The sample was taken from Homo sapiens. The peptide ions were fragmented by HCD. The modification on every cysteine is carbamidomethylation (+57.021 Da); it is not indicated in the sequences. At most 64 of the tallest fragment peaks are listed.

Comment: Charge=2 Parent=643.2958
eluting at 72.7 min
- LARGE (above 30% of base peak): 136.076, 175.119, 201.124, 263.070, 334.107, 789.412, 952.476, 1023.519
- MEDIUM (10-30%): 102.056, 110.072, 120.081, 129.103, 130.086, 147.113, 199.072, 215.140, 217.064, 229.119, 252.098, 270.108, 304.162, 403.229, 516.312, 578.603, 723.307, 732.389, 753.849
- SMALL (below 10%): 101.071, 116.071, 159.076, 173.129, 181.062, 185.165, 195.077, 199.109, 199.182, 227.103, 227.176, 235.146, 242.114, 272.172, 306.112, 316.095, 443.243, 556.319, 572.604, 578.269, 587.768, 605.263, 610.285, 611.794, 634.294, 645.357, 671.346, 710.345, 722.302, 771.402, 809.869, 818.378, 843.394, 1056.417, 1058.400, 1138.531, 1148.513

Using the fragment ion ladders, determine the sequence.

With a charge of 2+, the precursor at m/z 643.2958 amounts to 1284.577 Da as a neutral molecule.

y ions, from the C-terminus, starting at water plus a proton (19.018):
y1 175.119: +156.101 = R
y2 304.162: +129.043 = E
y3 403.229: +99.067 = V
y4 516.312: +113.083 = L/I
y5 645.357: +129.045 = E
y6 732.389: +87.032 = S
y7 789.412: +57.023 = G
y8 952.476: +163.064 = Y
y9 1023.519: +71.043 = A
y10 1138.531: +115.012 = D
Gap between the last y ion and the whole peptide (MH+): 147.05 = M(+15.99)

b series (read from the N-terminus; start 1.007, a proton):
b2 263.070: +262.063 = a gap (could be D + M(+15.99), or M + M, in either order)
b3 334.107: +71.037 = A

The peptide matched here is M(ox)DAYGSELVER; its mass is calculated as 1284.566 Da. The ladders do not distinguish L from I.

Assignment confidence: 99%
Ions assigned: 175.119 (y1), 304.162 (y2), 403.229 (y3), 516.312 (y4), 645.357 (y5), 732.389 (y6), 789.412 (y7), 952.476 (y8), 1023.519 (y9), 1138.531 (y10), 263.070 (b2), 334.107 (b3), 771.402 (y7-18), 199.072 (b2-64), 270.108 (b3-64), 316.095 (b3-18), 306.112 (a3), 201.124 (int(VE-28)), 229.119 (int(VE)), 102.056 (imm. E), 136.076 (imm. Y)